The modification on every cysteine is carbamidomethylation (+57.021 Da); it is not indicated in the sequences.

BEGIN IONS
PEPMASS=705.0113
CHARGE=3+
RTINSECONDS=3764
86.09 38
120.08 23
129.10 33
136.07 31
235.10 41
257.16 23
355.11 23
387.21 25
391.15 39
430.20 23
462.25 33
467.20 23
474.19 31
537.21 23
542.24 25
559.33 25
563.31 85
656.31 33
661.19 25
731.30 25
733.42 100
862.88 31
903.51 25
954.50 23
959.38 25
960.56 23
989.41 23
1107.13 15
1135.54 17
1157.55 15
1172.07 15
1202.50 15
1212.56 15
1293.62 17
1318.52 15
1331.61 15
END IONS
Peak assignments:
462.25 y4
563.31 y5
733.42 y7
903.51 y9
960.56 y10
1293.62 y13
391.15 b3
989.41 b9-17
235.10 a2
430.20 internal AQTE
Interpretation: DFQAQTEGEFGGLGITVGMR
Reliability: 90%
Elemental formula: C91H141N25O31S | Theoretical neutral mass: 2111.9946 Da | Precursor error: +8.3 ppm | Intensity explained: 40% | Bonds covered: 7 of 19 | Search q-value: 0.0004 | Observed mass: 2112.012 Da | Order not fixed by the main ion series: D1-Q3, A4-E7, G8-F10, G12-L13, G14-I15, V17-R20

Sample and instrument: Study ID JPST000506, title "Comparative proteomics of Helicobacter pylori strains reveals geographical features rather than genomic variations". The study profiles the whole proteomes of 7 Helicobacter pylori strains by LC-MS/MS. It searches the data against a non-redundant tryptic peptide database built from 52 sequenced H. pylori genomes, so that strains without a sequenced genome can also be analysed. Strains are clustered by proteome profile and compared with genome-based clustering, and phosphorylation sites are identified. Conditions of this sample: organism: Helicobacter pylori. Digestion of the proteins employed trypsin.